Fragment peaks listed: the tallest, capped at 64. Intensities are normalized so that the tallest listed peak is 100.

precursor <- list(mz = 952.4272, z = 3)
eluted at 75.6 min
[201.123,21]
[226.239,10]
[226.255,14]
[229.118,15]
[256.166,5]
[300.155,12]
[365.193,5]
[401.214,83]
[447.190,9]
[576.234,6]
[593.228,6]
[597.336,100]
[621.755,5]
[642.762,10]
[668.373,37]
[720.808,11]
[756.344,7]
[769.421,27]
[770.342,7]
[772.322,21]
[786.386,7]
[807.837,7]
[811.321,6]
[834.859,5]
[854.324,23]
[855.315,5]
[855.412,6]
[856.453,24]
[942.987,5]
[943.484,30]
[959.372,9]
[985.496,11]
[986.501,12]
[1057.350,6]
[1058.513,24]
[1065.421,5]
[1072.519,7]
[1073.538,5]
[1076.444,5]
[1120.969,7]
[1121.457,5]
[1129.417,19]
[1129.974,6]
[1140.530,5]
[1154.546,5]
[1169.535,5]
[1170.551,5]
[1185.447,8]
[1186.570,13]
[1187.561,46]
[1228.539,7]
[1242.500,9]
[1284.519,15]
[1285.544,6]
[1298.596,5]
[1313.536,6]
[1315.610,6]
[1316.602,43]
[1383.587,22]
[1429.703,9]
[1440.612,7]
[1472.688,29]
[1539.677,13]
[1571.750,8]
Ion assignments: [(201.12, "a(2)"), (229.12, "b(2)"), (256.17, "VVG internal"), (300.16, "b(3)"), (401.21, "y(3)"), (447.19, "b(4)"), (576.23, "b(5)"), (593.23, "b(11)^2"), (597.34, "y(5)"), (642.76, "b(12)^2"), (668.37, "y(6)"), (720.81, "b(14)^2"), (769.42, "y(7)"), (770.34, "b(15)^2"), (786.39, "y(15)^2"), (834.86, "b(16)^2"), (856.45, "y(8)"), (943.48, "y(9)"), (959.37, "b(10)-98"), (1057.35, "b(10)"), (1058.51, "y(10)"), (1120.97, "b(22)-18^2"), (1121.46, "b(22)-17^2"), (1129.97, "b(22)^2"), (1140.53, "y(22)^2"), (1169.54, "y(11)-18"), (1185.45, "b(11)"), (1187.56, "y(11)"), (1284.52, "b(12)"), (1298.60, "y(12)-18"), (1316.60, "y(12)"), (1383.59, "b(13)"), (1440.61, "b(14)"), (1472.69, "y(14)"), (1539.68, "b(15)"), (1571.75, "y(15)")]
Possible sequences: {"DIAM[Oxidation]EGGS[Phospho]AEKVVGVEEDSSTAPVPER": "99%"}
Matched intensity: 73%; Backbone bonds with an ion: 18 of 26; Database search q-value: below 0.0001; Neutral mass: 2854.260 Da

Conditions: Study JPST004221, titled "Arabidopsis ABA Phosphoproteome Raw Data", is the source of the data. Organism(s): Arabidopsis thaliana. Experimental condition: strain: Col-0; genotype: wild type; material: root; treatment: abscisic acid (ABA); dose: 50 µM; time: 0 min; extract: phosphopeptide enrichment (HAMMOC). Digest: trypsin. Precursors were fragmented using HCD; instrument: Q Exactive.